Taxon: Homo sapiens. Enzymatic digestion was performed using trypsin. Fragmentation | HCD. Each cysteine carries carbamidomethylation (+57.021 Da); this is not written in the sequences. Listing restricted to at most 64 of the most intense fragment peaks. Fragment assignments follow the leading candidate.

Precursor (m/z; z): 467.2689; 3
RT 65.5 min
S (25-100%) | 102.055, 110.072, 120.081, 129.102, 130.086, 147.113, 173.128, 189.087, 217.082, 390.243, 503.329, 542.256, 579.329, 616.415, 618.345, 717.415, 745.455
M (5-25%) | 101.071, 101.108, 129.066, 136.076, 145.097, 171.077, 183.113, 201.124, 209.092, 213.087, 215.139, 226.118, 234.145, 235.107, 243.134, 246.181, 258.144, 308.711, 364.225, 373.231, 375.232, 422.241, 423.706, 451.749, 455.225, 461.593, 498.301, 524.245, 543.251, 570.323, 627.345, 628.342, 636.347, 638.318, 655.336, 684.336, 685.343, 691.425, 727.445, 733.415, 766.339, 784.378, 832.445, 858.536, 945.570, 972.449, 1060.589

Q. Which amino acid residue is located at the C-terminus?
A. Lysine, K.

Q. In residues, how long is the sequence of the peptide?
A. The peptide is 12 residues long.

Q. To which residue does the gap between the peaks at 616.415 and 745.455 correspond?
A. Peak-to-peak difference 129.040; matches glutamate (E), residue mass 129.043.

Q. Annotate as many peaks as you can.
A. [(129.102, "y1-18"), (745.455, "y6"), (503.329, "y4"), (616.415, "y5"), (579.329, "y10(2+)"), (102.055, "immonium E"), (618.345, "b11-18(2+)"), (147.113, "y1"), (173.128, "internal-SL-28"), (542.256, "b5"), (130.086, "y1-17"), (390.243, "y3"), (201.124, "internal-SL"), (461.593, "precursor-17(3+)"), (655.336, "b6"), (784.378, "b7"), (636.347, "y11(2+)"), (1060.589, "y9"), (215.139, "internal-LE-28"), (226.118, "b2-17"), (308.711, "y5(2+)"), (570.323, "y10-18(2+)"), (727.445, "y6-18"), (183.113, "internal-SL-18"), (243.134, "internal-LE"), (627.345, "b11(2+)"), (213.087, "internal-PD"), (524.245, "b5-18"), (945.570, "y8"), (858.536, "y7"), (455.225, "b4"), (234.145, "y2"), (364.225, "y6-18(2+)"), (373.231, "y6(2+)"), (638.318, "b6-17"), (101.108, "a1")]

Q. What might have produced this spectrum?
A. KNPDSLELIRSK [very strong, 99%]